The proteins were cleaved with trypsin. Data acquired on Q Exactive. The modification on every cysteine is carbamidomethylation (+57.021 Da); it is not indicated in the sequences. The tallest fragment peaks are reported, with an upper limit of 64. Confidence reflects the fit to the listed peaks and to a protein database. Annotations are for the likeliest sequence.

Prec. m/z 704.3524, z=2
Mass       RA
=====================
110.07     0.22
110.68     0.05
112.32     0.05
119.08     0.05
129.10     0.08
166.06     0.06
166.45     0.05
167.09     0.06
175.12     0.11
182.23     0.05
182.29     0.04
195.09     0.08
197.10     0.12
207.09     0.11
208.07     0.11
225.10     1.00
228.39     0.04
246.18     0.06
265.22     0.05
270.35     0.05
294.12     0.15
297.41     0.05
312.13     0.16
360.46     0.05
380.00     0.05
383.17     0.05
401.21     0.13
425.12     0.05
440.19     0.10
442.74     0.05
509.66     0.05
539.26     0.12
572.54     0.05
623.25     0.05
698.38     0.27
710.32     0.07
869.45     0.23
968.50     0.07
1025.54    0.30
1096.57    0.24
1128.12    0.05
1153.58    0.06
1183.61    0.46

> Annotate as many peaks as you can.
imm. H (110.07), y1+ (175.12), a2+ (197.10), b2-H2O+ (207.09), b2+ (225.10), b3-H2O+ (294.12), b3+ (312.13), b4+ (383.17), y3+ (401.21), b5+ (440.19), b6+ (539.26), y6+ (698.38), b8+ (710.32), y8+ (869.45), y10+ (1025.54), y11+ (1096.57), y12+ (1183.61)

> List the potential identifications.
SHSAGVGNPLSPER
Assignment confidence: 0.99

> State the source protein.
Histidine ammonia-lyase (hal, A0A8C4IAH0), residues 193 to 206.

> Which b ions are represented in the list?
b2, b3, b4, b5, b6 and b8.

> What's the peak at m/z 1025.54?
Ion y10+ is the peak at m/z 1025.54: the last 10 residues (GVGNPLSPER), charge 1+.